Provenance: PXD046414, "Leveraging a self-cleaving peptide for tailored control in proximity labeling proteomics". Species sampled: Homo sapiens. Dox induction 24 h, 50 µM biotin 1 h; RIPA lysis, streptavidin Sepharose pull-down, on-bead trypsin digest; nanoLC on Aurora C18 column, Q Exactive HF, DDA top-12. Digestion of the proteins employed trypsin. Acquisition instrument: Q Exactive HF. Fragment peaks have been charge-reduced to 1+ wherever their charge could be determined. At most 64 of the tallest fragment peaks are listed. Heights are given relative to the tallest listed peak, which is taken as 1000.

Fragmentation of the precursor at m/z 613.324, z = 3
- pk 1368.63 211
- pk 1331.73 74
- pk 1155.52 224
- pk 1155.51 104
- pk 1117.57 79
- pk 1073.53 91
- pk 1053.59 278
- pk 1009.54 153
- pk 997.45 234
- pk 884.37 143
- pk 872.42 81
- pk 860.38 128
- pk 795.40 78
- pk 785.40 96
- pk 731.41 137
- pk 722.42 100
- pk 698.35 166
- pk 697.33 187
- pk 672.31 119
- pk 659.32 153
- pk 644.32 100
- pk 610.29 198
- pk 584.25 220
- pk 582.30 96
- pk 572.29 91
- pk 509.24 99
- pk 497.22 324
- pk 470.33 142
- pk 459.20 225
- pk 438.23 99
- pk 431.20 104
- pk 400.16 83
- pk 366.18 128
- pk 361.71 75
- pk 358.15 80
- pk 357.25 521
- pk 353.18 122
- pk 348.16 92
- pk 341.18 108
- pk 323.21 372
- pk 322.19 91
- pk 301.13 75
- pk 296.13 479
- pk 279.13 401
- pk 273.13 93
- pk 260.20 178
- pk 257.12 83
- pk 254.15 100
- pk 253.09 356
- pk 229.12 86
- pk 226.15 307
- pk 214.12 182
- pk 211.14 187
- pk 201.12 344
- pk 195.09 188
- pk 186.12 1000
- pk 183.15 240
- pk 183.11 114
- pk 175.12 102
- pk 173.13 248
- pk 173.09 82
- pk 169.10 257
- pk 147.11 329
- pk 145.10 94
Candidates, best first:
1) NVTGHYISPFHDIPLK: very strong
Modifications: none
Theoretical neutral mass: 1836.9523 Da
Explained intensity: 40%
Bond coverage: 10 of 15
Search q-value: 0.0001
Protein match: Inorganic pyrophosphatase 2, mitochondrial (PPA2, Q9H2U2)
Location: 54-69
Measured neutral mass: 1836.950 Da
Marked peaks: y1 147.11; a2 186.12; b2 214.12; y2 260.20; internal-TGH 296.13; y3 357.25; internal-GHY 358.15; y6 2+ 361.71; internal-HDI 366.18; internal-FHD 400.16; internal-TGHY 459.20; y4 470.33; internal-PFHD 497.22; b5 509.24; internal-PFHDI 610.29; a6 644.32; b6 672.31; y6 722.42; b7 785.40; b8 872.42; b12 1368.63